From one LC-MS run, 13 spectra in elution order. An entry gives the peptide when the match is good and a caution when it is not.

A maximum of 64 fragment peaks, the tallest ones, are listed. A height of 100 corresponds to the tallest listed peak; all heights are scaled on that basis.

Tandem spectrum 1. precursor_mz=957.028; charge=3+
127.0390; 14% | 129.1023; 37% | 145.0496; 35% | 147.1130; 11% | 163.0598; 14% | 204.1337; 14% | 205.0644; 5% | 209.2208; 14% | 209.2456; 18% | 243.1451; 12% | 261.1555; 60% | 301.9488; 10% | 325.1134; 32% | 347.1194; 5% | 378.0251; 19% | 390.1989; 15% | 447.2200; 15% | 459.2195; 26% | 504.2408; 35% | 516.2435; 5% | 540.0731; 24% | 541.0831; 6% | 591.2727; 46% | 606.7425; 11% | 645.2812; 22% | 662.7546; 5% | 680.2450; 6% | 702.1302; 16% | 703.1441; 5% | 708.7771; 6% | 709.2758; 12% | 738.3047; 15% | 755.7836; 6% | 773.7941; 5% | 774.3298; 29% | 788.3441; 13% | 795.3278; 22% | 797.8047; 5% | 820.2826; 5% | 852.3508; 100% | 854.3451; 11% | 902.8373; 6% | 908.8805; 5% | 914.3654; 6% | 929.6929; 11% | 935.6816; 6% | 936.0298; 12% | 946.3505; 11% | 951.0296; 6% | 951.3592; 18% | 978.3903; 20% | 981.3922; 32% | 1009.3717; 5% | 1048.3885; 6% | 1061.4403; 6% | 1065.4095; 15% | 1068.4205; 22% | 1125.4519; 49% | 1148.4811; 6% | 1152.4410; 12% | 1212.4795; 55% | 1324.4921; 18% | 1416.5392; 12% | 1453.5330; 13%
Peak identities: {"y(1) +K": 147.11, "y(2) +G": 204.13, "y(3) +G": 261.16, "y(4) +E": 390.20, "y(5) +G": 447.22, "y(6) +G": 504.24, "y(7) +S": 591.27, "y(8) +M[Oxidation]": 738.30, "y(9) +G": 795.33, "y(10) +G": 852.35, "y(11) +E": 981.39, "y(12) +S": 1068.42, "y(13) +G": 1125.45, "y(14) +S": 1212.48, "y(14)^2": 606.74, "y(23)^2": 1048.39, "b(3) +GGK": 243.15, "b(5) +SE": 459.22, "b(6) +G": 516.24, "b(7) +E": 645.28, "b(8) +E": 774.33, "b(21)^2": 1009.37, "y(1)-H2O": 129.10, "y(14)-CH4SO": 1148.48, "precursor-H2O^3": 951.03, "precursor-NH3^3": 951.36, "internal GM[Oxidation]": 205.06, "internal SSGD": 347.12}
Best candidate: GGKSEGEEGMSSGDEGM[Dioxidation]SGSEGGM[Oxidation]SGGEGGK 90%
Modifications: dioxidation on M17 and oxidation on M24; Molecular formula: C105H169N33O55S3; Matched intensity: 61%

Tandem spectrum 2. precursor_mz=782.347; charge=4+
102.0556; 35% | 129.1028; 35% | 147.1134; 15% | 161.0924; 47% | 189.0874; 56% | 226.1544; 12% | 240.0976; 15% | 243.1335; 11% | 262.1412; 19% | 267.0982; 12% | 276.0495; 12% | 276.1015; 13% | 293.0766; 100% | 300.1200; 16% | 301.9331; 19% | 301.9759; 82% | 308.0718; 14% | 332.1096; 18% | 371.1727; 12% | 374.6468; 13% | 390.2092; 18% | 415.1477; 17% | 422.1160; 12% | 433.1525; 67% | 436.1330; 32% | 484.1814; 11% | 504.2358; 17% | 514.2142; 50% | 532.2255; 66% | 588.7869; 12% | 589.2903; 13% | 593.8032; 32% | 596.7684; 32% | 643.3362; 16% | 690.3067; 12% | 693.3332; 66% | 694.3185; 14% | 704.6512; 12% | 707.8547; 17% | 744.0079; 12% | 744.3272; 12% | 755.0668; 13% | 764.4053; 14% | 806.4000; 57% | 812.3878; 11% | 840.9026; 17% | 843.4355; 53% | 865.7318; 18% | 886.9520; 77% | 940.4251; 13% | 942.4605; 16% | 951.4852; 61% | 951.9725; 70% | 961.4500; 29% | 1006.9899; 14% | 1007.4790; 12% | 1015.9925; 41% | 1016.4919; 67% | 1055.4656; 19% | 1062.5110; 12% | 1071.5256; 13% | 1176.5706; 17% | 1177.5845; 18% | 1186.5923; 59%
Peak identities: {"y(1) +K": 147.11, "y(2) +D": 262.14, "y(8)": 961.45, "y(10) +PK": 1186.59, "y(10)^2": 593.80, "y(11)^2 +V": 643.34, "y(12)^2 +E": 707.85, "y(13)^2 +L": 764.41, "y(15)^2 +GT": 843.44, "y(16)^2 +S": 886.95, "y(18)^2 +EE": 1015.99, "b(2) +TS": 189.09, "b(4) +ED": 433.15, "b(5) +V": 532.23, "y(1)-H2O": 129.10, "y(5)-NH3": 589.29, "y(9)-H2O": 1071.53, "y(17)-H2O^2": 942.46, "y(18)-H2O^2": 1006.99, "y(18)-NH3^2": 1007.48, "b(3)-H2O": 300.12, "b(4)-H2O": 415.15, "b(5)-H2O": 514.21, "a(2)": 161.09, "internal PK": 226.15, "internal LE": 243.13, "internal M[Oxidation]Q": 276.10, "internal C[Carbamidomethyl]M[Oxidation]": 308.07, "internal SED": 332.11, "internal C[Carbamidomethyl]M[Oxidation]Q": 436.13, "imm. E": 102.06, "y(18)^2 13C": 1016.49}
Best candidate: TSEDVC[Carbamidomethyl]M[Oxidation]QQEESGTLEVPKPEESKEDK at M+1 50% or TSEDVC[Carbamidomethyl]M[Oxidation]QQ[Deamidated]EESGTLEVPKPEESKEDK 20% or TSEDVC[Carbamidomethyl]M[Oxidation]Q[Deamidated]QEESGTLEVPKPEESKEDK 20%

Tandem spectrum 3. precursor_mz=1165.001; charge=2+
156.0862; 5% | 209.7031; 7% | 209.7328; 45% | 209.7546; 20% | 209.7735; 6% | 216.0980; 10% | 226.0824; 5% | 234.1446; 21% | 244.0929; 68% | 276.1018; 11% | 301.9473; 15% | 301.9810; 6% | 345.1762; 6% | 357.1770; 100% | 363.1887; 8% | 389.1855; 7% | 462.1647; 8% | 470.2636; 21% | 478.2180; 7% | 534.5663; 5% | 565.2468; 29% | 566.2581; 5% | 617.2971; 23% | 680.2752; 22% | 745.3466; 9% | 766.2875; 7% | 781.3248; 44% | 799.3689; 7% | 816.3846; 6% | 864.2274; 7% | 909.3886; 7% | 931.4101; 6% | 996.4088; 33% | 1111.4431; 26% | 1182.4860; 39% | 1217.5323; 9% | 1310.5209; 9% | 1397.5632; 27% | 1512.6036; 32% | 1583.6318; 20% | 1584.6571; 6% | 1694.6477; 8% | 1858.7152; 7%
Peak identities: {"y(2) +SK": 234.14, "y(3) +E": 363.19, "y(4) +D": 478.22, "y(5) +S": 565.25, "y(6) +D": 680.28, "y(7) +T": 781.32, "y(8) +Q": 909.39, "y(9) +S": 996.41, "y(10) +D": 1111.44, "y(11) +A": 1182.49, "y(12) +Q": 1310.52, "y(13) +S": 1397.56, "y(14) +D": 1512.60, "y(15) +A": 1583.63, "y(17) +M[Oxidation]Q": 1858.72, "b(2) +NE": 244.09, "b(3) +I": 357.18, "b(4) +L": 470.26, "b(5) +M[Oxidation]": 617.30, "b(6) +Q": 745.35, "b(7) +A": 816.38, "b(8) +D": 931.41, "b(11) +SQA": 1217.53, "y(3)-H2O": 345.18, "y(16)-NH3": 1694.65, "b(2)-H2O": 226.08, "b(7)-NH3": 799.37, "a(2)": 216.10, "internal M[Oxidation]Q": 276.10, "internal LM[Oxidation]Q": 389.19, "internal M[Oxidation]QAD": 462.16}
Best candidate: NEILM[Oxidation]QADSQADSQTDSDESK at M+1 99%
Modifications: oxidation on M5; Molecular formula: C90H146N26O44S; Matched intensity: 82%; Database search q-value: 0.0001

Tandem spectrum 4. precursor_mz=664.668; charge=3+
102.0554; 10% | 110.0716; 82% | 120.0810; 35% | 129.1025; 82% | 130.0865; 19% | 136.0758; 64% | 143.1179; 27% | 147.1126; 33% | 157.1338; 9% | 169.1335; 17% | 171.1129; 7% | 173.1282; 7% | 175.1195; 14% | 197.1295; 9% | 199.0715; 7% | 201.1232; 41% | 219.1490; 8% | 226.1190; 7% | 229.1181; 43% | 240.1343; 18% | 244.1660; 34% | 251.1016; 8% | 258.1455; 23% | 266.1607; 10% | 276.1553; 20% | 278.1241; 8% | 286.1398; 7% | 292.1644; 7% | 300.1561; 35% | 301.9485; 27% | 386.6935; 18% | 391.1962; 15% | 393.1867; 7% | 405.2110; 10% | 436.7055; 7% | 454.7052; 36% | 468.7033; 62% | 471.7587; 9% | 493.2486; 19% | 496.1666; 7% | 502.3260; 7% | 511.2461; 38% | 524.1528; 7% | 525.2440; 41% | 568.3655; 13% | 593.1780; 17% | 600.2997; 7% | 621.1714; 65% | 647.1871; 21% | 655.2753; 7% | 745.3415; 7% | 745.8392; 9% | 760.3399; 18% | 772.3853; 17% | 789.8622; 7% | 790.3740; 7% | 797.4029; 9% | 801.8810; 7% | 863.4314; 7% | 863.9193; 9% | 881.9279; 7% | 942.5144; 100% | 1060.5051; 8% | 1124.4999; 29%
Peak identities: {"y(1) +K": 147.11, "y(2) +E": 276.16, "y(4) +LI": 502.33, "y(8)": 942.51, "y(8)^2": 471.76, "b(2) +HK": 266.16, "b(8)^2": 468.70, "b(9)^2 +I": 525.24, "b(13)^2": 745.34, "b(14)^2 +L": 801.88, "y(1)-H2O": 129.10, "y(1)-NH3": 130.09, "y(2)-H2O": 258.15, "y(14)-NH3^2": 797.40, "imm. E": 102.06, "imm. H": 110.07, "b(13)^2 13C": 745.84}
Best candidate: HKDEAM[Oxidation]AHIPVEDLIEK at M+1 90%
Modifications: oxidation on M6; Molecular formula: C86H139N23O29S; Matched intensity: 39%; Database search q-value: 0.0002

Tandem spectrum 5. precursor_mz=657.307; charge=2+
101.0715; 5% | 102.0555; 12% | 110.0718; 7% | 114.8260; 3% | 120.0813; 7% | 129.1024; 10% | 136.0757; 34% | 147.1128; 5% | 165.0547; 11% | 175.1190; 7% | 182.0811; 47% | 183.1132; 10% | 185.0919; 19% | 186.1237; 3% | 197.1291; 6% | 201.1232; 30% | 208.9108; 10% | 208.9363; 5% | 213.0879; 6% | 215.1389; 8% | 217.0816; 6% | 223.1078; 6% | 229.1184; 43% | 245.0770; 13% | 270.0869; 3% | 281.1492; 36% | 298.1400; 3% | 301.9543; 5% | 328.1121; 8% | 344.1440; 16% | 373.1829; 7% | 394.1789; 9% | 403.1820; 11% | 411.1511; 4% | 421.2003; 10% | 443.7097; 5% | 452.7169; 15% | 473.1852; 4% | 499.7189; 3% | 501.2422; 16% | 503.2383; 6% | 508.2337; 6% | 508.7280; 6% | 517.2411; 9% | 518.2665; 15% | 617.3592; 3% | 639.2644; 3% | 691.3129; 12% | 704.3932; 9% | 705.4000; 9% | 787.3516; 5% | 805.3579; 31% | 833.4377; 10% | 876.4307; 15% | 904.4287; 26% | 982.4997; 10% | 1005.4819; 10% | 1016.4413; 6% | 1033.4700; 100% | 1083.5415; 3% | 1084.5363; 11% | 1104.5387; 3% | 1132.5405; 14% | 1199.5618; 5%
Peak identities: {"y(1) +Y": 182.08, "y(2) +V": 281.15, "b(3) +RSE": 373.18, "b(4) +Q": 501.24, "b(5) +W[Trp->Kynurenin]": 691.31, "b(6) +N": 805.36, "b(6)^2": 403.18, "b(7) +V": 904.43, "b(7)^2": 452.72, "b(8) +E": 1033.47, "b(8)^2": 517.24, "b(9) +V": 1132.54, "b(6)-H2O": 787.35, "b(6)-H2O^2": 394.18, "b(7)-H2O^2": 443.71, "b(8)-NH3": 1016.44, "b(8)-H2O^2": 508.23, "b(8)-NH3^2": 508.73, "a(7)": 876.43, "a(9)": 1104.54, "internal VE-CO": 201.12, "internal SE": 217.08, "internal VE": 229.12, "imm. Q": 101.07, "imm. E": 102.06, "imm. Y": 136.08}
Best candidate: RSEQW[Trp->Kynurenin]NVEVY 90%
Modifications: oxidation to kynurenine on W5; Molecular formula: C57H84N16O20; Matched intensity: 64%; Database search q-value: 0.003

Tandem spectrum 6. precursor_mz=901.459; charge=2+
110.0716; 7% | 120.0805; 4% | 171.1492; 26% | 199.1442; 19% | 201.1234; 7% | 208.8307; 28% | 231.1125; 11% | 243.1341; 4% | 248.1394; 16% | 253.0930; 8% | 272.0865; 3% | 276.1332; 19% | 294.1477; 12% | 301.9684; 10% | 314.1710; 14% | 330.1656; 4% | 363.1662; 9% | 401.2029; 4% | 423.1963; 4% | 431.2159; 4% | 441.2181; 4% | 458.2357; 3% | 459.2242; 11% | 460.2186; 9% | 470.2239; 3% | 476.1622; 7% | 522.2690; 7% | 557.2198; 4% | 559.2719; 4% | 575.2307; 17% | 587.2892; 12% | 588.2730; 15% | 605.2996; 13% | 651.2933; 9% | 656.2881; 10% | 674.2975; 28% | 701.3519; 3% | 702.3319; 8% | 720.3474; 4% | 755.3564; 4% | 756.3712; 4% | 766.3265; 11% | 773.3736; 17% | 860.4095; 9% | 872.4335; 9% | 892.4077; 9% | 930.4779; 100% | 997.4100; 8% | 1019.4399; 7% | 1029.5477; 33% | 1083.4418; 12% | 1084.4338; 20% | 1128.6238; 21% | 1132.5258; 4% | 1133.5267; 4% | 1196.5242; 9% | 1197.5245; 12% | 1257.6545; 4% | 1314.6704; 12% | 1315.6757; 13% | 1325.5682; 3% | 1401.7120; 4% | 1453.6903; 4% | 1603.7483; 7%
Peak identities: {"y(6)": 720.35, "y(8) +PL": 930.48, "y(9) +V": 1029.55, "y(10) +V": 1128.62, "y(11) +E": 1257.65, "y(12) +G": 1314.67, "y(13) +S": 1401.71, "y(13)^2": 701.35, "y(15) +N[Deamidated]S": 1603.75, "b(2) +VV": 199.14, "b(3) +N[Deamidated]": 314.17, "b(4) +S": 401.20, "b(7) +SGE": 674.30, "b(8) +V": 773.37, "b(9) +V": 872.43, "y(6)-H2O": 702.33, "b(5)-H2O": 470.22, "b(7)-H2O": 656.29, "b(8)-H2O": 755.36, "a(2)": 171.15, "internal SI": 201.12, "internal ESI": 330.17, "y(12) 13C": 1315.68}
Best candidate: VVN[Deamidated]SSGEVVPLDEESIK 99%
Modifications: deamidation on N3; Molecular formula: C77H128N18O31; Matched intensity: 49%; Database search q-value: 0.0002

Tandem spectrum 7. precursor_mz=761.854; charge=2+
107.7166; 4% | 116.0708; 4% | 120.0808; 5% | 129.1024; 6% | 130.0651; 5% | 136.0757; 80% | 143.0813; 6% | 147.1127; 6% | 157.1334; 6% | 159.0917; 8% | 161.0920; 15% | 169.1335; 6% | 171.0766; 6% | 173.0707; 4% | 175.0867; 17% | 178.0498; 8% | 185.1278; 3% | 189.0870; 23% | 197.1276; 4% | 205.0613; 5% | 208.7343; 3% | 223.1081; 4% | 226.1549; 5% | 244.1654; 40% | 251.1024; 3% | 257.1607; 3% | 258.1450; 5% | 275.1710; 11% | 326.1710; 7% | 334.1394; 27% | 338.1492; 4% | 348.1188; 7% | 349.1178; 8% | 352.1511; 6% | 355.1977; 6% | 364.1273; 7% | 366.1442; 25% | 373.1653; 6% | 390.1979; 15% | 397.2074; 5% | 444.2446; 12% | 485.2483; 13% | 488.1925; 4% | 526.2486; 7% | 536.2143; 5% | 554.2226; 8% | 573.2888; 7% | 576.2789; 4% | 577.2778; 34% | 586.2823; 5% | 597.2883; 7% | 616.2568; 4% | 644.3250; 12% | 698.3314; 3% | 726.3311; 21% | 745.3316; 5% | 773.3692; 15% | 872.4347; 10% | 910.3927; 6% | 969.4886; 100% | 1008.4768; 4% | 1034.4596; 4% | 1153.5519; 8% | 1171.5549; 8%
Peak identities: {"y(1) +K": 147.11, "y(2) +P": 244.17, "y(4) +AE": 444.24, "y(5) +E": 573.29, "y(6) +A": 644.33, "y(7) +E": 773.37, "y(8) +V": 872.43, "y(9) +P": 969.49, "y(9)^2": 485.25, "y(10) +W[Oxidation]": 1171.55, "y(10)^2": 586.28, "b(2) +TS": 189.09, "b(3) +Y": 352.15, "b(4) +W[Oxidation]": 554.22, "y(1)-H2O": 129.10, "y(2)-H2O": 226.15, "y(3)-H2O": 355.20, "y(10)-H2O": 1153.55, "y(10)-H2O^2": 577.28, "b(2)-H2O": 171.08, "b(3)-H2O": 334.14, "b(4)-H2O": 536.21, "a(2)": 161.09, "internal PV-CO": 169.13, "internal PV": 197.13, "internal SY-CO": 223.11, "internal SY": 251.10, "internal PVE": 326.17, "internal YW[Oxidation]-CO": 338.15, "internal YW[Oxidation]": 366.14, "internal PVEA": 397.21, "internal PVEAE": 526.25, "internal PVEAEA": 597.29, "imm. Y": 136.08, "imm. W": 159.09}
Best candidate: TSYW[Oxidation]PVEAEAEPK 75%

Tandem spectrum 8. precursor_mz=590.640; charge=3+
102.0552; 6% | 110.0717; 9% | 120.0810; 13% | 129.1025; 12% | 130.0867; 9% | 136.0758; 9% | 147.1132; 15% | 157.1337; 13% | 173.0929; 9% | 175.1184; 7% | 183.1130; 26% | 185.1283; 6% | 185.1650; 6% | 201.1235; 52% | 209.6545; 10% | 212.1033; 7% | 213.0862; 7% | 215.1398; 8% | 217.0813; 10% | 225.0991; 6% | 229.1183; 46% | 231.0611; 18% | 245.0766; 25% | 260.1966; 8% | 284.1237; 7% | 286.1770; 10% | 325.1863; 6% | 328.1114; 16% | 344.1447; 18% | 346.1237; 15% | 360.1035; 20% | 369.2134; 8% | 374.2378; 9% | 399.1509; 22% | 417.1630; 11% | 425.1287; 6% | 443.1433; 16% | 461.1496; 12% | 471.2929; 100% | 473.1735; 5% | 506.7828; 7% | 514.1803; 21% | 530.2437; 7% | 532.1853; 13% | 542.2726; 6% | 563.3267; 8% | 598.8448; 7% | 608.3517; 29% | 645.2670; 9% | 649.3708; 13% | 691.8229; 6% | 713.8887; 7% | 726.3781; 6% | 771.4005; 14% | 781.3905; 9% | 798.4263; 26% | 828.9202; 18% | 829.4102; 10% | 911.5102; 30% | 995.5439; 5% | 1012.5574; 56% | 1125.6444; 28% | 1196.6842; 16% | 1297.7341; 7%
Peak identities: {"y(1) +K": 147.11, "y(2) +L": 260.20, "y(3) +N": 374.24, "y(4) +P": 471.29, "y(5) +H": 608.35, "y(6) +W[Trp->Kynurenin]": 798.43, "y(7) +L": 911.51, "y(8) +T": 1012.56, "y(8)^2": 506.78, "y(9) +L": 1125.64, "y(9)^2": 563.33, "y(10) +A": 1196.68, "y(10)^2": 598.84, "y(11) +T": 1297.73, "y(11)^2": 649.37, "y(12)^2 +E": 713.89, "y(13)^2 +D": 771.40, "y(14)^2 +D": 828.92, "b(2) +ID": 229.12, "b(3) +D": 344.14, "b(6) +ETA": 645.27, "y(1)-H2O": 129.10, "y(1)-NH3": 130.09, "y(6)-NH3": 781.39, "y(8)-NH3": 995.54, "a(2)": 201.12, "internal AL-CO": 157.13, "internal TA": 173.09, "internal AL": 185.13, "internal PN": 212.10, "internal LT": 215.14, "internal DE-CO": 217.08, "internal DD": 231.06, "internal DE": 245.08, "internal TAL": 286.18, "internal PNL": 325.19, "internal DET-H2O": 328.11, "internal DET": 346.12, "internal DDE": 360.10, "internal DETA": 417.16, "internal DDET": 461.15, "internal TLW[Trp->Kynurenin]H": 542.27, "imm. E": 102.06, "imm. H": 110.07}
Best candidate: IDDETALTLW[Trp->Kynurenin]HPNLK 90%
Modifications: oxidation to kynurenine on W10; Molecular formula: C79H124N20O26; Matched intensity: 78%; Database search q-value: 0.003

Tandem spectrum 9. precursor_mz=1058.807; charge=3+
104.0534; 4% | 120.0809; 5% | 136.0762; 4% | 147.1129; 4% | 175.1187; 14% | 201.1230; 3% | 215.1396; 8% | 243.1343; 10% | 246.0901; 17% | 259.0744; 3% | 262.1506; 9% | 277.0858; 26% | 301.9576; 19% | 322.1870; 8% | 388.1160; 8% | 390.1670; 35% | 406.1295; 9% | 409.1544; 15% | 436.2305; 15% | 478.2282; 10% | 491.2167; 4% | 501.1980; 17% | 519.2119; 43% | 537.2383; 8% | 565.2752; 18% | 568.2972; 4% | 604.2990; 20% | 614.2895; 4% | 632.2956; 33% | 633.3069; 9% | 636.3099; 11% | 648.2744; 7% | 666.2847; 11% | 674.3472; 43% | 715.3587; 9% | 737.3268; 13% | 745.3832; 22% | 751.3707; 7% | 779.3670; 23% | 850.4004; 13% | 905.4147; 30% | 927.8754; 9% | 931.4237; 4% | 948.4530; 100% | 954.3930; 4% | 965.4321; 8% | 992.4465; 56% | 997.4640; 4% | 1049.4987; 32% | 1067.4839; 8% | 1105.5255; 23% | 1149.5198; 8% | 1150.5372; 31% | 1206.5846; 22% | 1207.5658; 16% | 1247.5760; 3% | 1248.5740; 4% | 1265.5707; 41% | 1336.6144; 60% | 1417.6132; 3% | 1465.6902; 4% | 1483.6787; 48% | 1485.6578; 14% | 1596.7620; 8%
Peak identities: {"y(1) +R": 175.12, "y(2) +S": 262.15, "y(4) +SE": 478.23, "y(6) +PV": 674.35, "y(7) +A": 745.38, "y(8) +C[Carbamidomethyl]": 905.41, "y(9) +S": 992.45, "y(10) +L": 1105.53, "y(11) +T": 1206.58, "b(2) +MN": 246.09, "b(3) +Y": 409.15, "b(16)^2": 927.88, "imm. M": 104.05, "imm. F": 120.08, "imm. Y": 136.08}
Best candidate: MNYMDFVQSHVDSNADITLSC[Carbamidomethyl]APVSESR at M+1 90%
Modifications: carbamidomethylation on C21; Molecular formula: C132H205N37O48S3; Matched intensity: 26%; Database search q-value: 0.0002

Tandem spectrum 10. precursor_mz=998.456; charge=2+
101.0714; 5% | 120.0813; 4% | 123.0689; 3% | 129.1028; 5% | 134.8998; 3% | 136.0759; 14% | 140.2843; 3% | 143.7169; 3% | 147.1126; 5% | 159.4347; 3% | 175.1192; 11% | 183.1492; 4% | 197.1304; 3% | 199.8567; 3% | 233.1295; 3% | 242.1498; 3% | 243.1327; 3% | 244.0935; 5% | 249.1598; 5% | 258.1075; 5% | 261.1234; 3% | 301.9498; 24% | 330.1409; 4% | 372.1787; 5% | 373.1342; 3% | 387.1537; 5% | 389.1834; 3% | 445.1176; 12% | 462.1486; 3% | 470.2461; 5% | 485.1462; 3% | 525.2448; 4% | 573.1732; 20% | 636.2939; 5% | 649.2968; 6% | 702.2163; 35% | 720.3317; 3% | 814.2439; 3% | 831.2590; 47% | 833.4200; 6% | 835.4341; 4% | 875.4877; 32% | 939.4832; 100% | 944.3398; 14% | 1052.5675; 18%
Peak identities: {"y(1) +R": 175.12, "y(9)": 939.48, "y(9)^2": 470.25, "y(10) +L": 1052.57, "b(3) +C[Pyro-carbamidomethyl]WD": 445.12, "b(4) +Q": 573.17, "b(5) +E": 702.22, "b(6) +E": 831.26, "b(7) +L": 944.34, "y(9)-CH4SO": 875.49, "b(6)-NH3": 814.24, "internal EL": 243.13, "internal DQ": 244.09, "internal QE": 258.11, "internal EEL": 372.18, "internal DQE": 373.13, "internal QEE": 387.15, "imm. Q": 101.07}
Best candidate: C[Pyro-carbamidomethyl]WDQEELLPGGHGLM[Oxidation]VR 35%

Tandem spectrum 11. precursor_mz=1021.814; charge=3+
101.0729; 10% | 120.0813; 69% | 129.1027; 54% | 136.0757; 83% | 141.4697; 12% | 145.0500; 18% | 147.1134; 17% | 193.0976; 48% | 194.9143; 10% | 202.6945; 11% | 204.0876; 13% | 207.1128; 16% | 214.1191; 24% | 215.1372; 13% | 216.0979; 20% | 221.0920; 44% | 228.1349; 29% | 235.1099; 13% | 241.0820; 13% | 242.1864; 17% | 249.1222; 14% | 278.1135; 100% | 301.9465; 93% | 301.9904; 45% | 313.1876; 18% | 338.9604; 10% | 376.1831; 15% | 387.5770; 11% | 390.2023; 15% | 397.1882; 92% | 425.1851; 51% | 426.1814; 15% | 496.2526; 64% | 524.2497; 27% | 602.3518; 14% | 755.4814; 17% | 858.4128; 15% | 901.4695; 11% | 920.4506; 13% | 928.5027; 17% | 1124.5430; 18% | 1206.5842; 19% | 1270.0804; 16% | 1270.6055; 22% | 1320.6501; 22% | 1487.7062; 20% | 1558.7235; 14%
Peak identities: {"y(1) +K": 147.11, "y(3) +ND": 376.18, "y(5) +LL": 602.35, "y(8) +NGM[Oxidation]": 920.45, "y(21)^2": 1124.54, "y(23)^2 +Q[Deamidated]Y": 1270.61, "b(2) +GY": 221.09, "b(3) +G": 278.11, "b(4) +F": 425.19, "b(5) +V": 524.25, "y(1)-H2O": 129.10, "a(2)": 193.10, "a(4)": 397.19, "a(5)": 496.25, "imm. F": 120.08, "imm. Y": 136.08}
Best candidate: GYGFVQ[Deamidated]YDTDEAAQGAIDKLNGM[Oxidation]LLNDK 55% or GYGFVQYDTDEAAQ[Deamidated]GAIDKLNGM[Oxidation]LLNDK 15% or GYGFVQYDTDEAAQGAIDKLNGM[Oxidation]LLNDK at M+1 10% or GYGFVQYDTDEAAQGAIDKLN[Deamidated]GM[Oxidation]LLNDK 5%
Either deamidation, or the instrument picked a heavier isotope.

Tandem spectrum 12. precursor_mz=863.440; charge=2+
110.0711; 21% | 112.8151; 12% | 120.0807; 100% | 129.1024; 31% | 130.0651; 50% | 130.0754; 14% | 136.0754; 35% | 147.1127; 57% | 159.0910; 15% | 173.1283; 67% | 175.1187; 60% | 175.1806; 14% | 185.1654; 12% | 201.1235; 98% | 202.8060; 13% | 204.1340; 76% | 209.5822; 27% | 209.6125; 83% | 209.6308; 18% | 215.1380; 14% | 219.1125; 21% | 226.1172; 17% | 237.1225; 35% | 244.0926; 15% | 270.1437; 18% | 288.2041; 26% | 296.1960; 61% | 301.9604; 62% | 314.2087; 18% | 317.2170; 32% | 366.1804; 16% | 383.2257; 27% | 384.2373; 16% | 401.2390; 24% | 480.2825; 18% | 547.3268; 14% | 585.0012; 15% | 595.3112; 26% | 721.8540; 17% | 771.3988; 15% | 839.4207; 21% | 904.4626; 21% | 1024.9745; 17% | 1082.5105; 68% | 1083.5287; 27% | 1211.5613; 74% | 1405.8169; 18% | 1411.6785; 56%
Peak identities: {"y(1) +K": 147.11, "y(2) +G": 204.13, "y(3) +L": 317.22, "y(4) +Y": 480.28, "y(5) +D": 595.31, "y(9)": 1082.51, "y(10) +E": 1211.56, "y(12) +SL": 1411.68, "b(2) +LS": 201.12, "b(3) +L": 314.21, "b(4) +S": 401.24, "y(1)-H2O": 129.10, "b(3)-H2O": 296.20, "b(4)-H2O": 383.23, "a(2)": 173.13, "internal EN": 244.09, "imm. Y": 136.08}
Best candidate: LSLSLENEMLDYLGK at M+1 99%
Modifications: none; Molecular formula: C76H125N17O26S; Matched intensity: 49%; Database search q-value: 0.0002

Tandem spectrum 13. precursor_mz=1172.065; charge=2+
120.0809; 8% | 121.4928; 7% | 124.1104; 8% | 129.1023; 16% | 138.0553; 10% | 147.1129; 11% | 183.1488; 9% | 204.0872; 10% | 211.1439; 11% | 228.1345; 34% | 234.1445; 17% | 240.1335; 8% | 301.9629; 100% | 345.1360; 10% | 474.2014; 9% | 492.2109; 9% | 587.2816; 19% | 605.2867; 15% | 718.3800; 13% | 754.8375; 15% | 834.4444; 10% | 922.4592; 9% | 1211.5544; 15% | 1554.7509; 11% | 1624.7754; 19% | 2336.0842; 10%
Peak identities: {"y(1) +K": 147.11, "y(2) +S": 234.14, "y(7)": 834.44, "y(10) +ETM[Oxidation]": 1211.55, "y(14)": 1624.78, "b(4)": 345.14, "b(5) +F": 492.21, "b(6) +L": 605.29, "b(7) +L": 718.38, "y(1)-H2O": 129.10, "b(5)-H2O": 474.20, "b(6)-H2O": 587.28, "imm. F": 120.08}
Best candidate: TAGDFLLADQVETM[Oxidation]WETAISK at M+1 85%
Modifications: oxidation on M14; Molecular formula: C103H160N24O36S; Matched intensity: 41%; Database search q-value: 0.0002

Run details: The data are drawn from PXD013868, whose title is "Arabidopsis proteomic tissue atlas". Source organism: Arabidopsis thaliana. Conditions of this sample: strain: Columbia-0; genotype: wild type. The digest was prepared with trypsin. The instrument in this experiment was Q Exactive HF; ions were fragmented by HCD.